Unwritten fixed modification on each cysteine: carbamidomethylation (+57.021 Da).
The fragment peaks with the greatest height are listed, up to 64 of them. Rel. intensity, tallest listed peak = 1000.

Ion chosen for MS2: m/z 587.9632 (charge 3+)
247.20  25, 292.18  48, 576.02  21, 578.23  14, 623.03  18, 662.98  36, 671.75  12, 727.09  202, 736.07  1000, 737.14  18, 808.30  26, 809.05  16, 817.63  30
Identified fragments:
y13^2+: 736.07
y13-H2O^2+: 727.09
b2: 292.18
b14^2+: 808.30
Assignment: YKPESCTLQAHKGDK
Confidence: low
Not ruled out: none found
Observed mass: 1760.868 Da

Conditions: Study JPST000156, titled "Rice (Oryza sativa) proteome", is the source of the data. The sample was taken from Oryza sativa. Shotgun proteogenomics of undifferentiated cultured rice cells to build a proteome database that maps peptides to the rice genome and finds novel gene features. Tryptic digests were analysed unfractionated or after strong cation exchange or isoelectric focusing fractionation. Conditions of this sample: material: undifferentiated cultured cells; extract: tryptic digest; fraction: IEF fraction 5. Digestion protease: trypsin. MS used: LTQ Orbitrap. Fragment m/z values are accurate only to about 0.5.